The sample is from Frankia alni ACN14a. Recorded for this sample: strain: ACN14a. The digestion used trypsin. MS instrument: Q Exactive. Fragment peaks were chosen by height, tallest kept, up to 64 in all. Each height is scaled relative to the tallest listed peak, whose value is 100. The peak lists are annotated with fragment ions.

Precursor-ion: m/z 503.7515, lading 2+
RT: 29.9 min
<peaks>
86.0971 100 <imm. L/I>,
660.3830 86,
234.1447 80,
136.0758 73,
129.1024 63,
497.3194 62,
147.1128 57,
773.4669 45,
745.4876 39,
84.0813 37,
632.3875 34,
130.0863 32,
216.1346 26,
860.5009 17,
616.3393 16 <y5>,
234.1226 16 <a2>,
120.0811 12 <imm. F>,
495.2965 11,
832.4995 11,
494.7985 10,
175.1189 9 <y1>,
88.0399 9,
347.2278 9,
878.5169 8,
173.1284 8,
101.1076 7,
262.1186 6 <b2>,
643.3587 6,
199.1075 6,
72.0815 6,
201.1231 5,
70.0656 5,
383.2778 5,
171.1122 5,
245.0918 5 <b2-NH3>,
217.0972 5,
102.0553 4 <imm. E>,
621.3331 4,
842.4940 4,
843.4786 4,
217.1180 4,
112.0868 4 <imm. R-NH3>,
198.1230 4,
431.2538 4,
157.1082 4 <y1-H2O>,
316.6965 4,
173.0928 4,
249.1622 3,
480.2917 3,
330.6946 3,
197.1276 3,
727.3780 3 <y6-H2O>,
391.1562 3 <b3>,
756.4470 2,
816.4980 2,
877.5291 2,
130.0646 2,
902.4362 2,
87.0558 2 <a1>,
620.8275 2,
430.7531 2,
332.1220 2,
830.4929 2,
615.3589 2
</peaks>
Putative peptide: NFEIEQAR (confidence 80%)
Observed mass: 1005.488 Da
Likely interfering peptide: RLLNYLSK, 2+, precursor 503.81. Ions: y1 (147.1128); y2 (234.1447); y3 (347.2278); b3 (383.2778); b4 (497.3194); b5 (660.3830); b6 (773.4669); b7 (860.5009)